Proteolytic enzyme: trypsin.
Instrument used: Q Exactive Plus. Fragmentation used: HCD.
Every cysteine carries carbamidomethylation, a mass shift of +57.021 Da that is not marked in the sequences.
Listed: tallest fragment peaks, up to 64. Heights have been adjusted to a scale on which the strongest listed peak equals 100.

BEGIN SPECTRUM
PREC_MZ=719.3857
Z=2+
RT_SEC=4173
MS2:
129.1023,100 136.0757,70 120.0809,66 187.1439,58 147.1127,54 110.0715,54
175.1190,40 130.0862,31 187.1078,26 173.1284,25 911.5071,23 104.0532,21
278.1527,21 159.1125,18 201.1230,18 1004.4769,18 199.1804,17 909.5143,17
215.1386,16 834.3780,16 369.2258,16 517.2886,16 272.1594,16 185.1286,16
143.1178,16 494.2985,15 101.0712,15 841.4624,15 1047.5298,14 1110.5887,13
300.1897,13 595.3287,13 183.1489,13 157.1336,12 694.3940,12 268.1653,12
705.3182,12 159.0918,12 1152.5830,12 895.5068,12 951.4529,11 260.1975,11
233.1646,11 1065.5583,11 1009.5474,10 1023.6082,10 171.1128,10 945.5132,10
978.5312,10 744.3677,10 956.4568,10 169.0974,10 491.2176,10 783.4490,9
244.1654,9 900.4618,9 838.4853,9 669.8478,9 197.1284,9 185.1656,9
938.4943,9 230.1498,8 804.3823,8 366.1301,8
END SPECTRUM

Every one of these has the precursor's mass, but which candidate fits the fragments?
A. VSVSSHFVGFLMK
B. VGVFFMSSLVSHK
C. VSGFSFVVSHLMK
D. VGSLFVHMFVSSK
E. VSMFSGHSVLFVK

A; VSVSSHFVGFLMK. Counting the matched b and y ions gives 13 for A, 2 for B, 5 for C, 2 for D and 3 for E.

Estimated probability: 0.99
Assignments:
ion	m/z
y1	147.1127
y2	278.1527
y5	595.3287
y6	694.3940
y7	841.4624
y8	978.5312
y9	1065.5583
y10	1152.5830
y12(2+)	669.8478
b2	187.1078
b7	744.3677
b9	900.4618
b10	1047.5298
y1-H2O	129.1023
y1-NH3	130.0862
b2-H2O	169.0974
b3-H2O	268.1653
a2	159.1125
imm. M	104.0532
imm. H	110.0715
imm. F	120.0809